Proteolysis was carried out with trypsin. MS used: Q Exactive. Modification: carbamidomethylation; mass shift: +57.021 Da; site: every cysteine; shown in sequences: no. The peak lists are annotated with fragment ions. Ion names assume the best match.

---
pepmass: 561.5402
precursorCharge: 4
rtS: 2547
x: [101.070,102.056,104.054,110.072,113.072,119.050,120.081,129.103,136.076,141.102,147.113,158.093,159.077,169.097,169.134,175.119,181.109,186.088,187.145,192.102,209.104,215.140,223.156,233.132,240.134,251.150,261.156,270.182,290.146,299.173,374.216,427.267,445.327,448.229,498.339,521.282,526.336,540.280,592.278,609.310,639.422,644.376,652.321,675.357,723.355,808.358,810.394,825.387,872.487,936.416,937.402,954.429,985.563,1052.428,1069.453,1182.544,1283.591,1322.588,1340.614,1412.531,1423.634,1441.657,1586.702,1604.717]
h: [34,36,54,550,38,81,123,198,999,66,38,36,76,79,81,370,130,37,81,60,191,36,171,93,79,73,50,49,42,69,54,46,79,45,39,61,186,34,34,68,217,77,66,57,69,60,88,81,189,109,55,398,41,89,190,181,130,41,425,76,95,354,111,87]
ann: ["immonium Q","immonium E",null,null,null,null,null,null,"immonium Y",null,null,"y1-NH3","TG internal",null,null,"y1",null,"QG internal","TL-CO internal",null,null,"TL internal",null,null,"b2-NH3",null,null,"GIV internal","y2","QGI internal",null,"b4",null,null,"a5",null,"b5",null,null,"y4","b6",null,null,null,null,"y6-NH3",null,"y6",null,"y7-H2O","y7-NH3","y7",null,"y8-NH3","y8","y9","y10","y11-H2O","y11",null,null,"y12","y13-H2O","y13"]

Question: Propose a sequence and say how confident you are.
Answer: KQGIVLYTGTLDESEYRDR, probability 0.99
Probably mixed in: M(ox)IINHNMSAMFAQR/3 at m/z 560.60, with 374.216 y3; 521.282 y4; 652.321 y5; 810.394 y7